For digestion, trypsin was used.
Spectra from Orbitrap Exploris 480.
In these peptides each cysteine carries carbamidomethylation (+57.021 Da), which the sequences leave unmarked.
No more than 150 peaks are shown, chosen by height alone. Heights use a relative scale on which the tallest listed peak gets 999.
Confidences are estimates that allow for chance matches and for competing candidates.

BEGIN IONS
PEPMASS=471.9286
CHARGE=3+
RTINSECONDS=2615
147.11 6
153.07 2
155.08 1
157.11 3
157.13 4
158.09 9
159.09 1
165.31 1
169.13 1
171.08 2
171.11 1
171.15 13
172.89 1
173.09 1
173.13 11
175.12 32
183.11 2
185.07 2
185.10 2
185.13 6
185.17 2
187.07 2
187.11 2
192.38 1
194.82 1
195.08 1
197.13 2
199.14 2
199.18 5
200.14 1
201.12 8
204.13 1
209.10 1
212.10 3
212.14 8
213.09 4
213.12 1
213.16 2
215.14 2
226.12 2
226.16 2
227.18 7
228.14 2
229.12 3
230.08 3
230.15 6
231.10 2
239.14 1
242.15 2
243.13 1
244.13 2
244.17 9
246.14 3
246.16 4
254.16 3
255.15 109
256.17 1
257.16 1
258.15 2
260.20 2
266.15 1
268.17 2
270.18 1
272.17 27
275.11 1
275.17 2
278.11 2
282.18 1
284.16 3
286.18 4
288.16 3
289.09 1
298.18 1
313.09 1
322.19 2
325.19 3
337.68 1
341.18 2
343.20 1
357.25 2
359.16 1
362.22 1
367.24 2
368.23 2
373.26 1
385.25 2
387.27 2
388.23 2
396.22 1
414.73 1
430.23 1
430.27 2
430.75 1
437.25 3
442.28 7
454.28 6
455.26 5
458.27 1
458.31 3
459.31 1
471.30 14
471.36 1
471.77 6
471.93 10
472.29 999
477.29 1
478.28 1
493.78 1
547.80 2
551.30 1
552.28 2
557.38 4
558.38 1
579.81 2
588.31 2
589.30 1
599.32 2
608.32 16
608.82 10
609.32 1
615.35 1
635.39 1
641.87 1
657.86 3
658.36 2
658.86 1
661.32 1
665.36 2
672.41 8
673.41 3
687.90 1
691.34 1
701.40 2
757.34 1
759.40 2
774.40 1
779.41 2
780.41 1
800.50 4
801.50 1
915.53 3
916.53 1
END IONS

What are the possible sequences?
1. VVGGDADKDVAVLR 0.99

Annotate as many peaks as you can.
157.11 (y1-H2O), 158.09 (y1-NH3), 171.15 (a2), 175.12 (y1), 199.14 (b2), 230.08 (internal-GGD), 256.17 (b3), 270.18 (internal-VAV), 343.20 (internal-KDV), 359.16 (internal-DKD), 387.27 (y3), 458.27 (y8 2+), 458.31 (y4), 459.31 (y4 13C), 471.93 (parent 3+), 493.78 (y9 2+), 551.30 (y10 2+), 557.38 (y5), 558.38 (y5 13C), 579.81 (y11 2+), 599.32 (y12-H2O 2+), 608.32 (y12 2+), 608.82 (y12 2+ 13C), 609.32 (y12 2+ 13C2), 657.86 (y13 2+), 658.36 (y13 2+ 13C), 658.86 (y13 2+ 13C2), 672.41 (y6), 673.41 (y6 13C), 800.50 (y7), 801.50 (y7 13C), 915.53 (y8), 916.53 (y8 13C)

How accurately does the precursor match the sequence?
Against the calculated m/z of 471.9281, the error is +1.2 ppm.

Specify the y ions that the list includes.
y1, y3, y4, y5, y6, y7, y8, y9, y10, y11, y12 and y13.